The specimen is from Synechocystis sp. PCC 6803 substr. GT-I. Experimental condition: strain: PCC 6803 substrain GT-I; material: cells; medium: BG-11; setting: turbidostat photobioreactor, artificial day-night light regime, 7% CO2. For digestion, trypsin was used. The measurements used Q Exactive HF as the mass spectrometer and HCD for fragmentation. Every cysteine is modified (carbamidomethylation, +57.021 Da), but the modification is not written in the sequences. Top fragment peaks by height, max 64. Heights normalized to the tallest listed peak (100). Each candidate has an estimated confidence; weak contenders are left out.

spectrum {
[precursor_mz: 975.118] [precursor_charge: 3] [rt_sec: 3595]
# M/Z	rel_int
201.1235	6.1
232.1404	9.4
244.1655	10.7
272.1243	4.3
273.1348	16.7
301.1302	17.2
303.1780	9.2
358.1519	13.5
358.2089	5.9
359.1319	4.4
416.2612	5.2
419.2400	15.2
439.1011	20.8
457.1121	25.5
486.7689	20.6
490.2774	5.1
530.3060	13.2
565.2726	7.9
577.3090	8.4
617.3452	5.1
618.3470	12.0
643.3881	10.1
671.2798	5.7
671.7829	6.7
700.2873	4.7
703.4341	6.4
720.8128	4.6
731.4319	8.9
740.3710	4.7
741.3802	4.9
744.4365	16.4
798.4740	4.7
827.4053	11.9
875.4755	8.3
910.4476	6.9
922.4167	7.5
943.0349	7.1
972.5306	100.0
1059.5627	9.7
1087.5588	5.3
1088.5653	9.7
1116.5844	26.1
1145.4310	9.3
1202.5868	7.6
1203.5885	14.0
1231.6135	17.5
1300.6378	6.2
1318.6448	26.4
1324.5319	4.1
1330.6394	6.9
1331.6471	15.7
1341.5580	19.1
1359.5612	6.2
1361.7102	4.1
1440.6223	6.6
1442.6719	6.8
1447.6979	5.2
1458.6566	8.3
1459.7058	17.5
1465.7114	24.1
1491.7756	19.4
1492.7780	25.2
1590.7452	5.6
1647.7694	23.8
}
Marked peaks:
232.1404 → y2
303.1780 → y3
416.2612 → y4
530.3060 → y5
643.3881 → y6
744.4365 → y7
875.4755 → y8
972.5306 → y9
486.7689 → y9++
1059.5627 → y10
1116.5844 → y11
1231.6135 → y12
1318.6448 → y13
1465.7114 → y14
272.1243 → b3
700.2873 → b8
1145.4310 → b12
1359.5612 → b14
1300.6378 → y13-H2O
1447.6979 → y14-H2O
1341.5580 → b14-H2O
1440.6223 → b15-H2O
201.1235 → internal TV
Call: GVDGQDGANTDDLTVFSDGSPMTLNLAGR
Confidence: 99%
Modifications: none
Formula: C120H191N35O48S
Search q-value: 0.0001
Organism: Synechocystis sp.
Order not shown by the fragments: G1-D3, G4-A8, N9-D12, L13-T14, G28-R29
Another precursor seems to contribute: NWGMQQDLFSYSAPFR (2+, m/z 973.95): b2 301.1302, b3 358.1519, y3 419.2400, y4 490.2774, y5 577.3090, y6 740.3710, y7 827.4053, y9 1087.5588, y10 1202.5868, y11 1330.6394